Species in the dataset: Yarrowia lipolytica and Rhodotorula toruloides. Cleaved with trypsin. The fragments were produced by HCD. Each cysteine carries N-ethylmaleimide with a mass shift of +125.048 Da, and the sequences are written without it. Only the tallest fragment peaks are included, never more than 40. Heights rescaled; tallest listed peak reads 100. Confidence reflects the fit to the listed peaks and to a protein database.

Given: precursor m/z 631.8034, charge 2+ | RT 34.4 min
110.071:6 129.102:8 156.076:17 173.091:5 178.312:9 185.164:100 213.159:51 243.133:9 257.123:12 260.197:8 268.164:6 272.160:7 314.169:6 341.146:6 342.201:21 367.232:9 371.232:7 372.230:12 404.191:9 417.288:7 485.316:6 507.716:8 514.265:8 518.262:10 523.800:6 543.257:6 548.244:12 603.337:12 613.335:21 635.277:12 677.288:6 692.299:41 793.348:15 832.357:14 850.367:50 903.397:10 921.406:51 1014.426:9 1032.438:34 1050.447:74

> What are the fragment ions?
mz,ion
110.07,immonium H
156.08,y1
185.16,a2
213.16,b2
243.13,internal IE
257.12,y2
314.17,internal IEA
342.20,b3
404.19,y3
548.24,y5
635.28,y6
692.30,y7
793.35,y8
832.36,y9-H2O
850.37,y9
903.40,y10-H2O
921.41,y10
1032.44,y11-H2O
1050.45,y11

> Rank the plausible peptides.
VIEAGTGSGSFTH
Estimated confidence: confident, 99%

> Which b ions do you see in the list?
b2 and b3.

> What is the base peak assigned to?
Ion: a2. m/z: 185.164. Corresponds to the first 2 residues (VI), charge 1+, minus CO.

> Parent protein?
tRNA (adenine(58)-N(1))-methyltransferase catalytic subunit TRM61 (RHTO0S_22e00848g, A0A061BPL3, Rhodotorula toruloides), residues 107 to 119 (not unique: other genes encoding it, 2).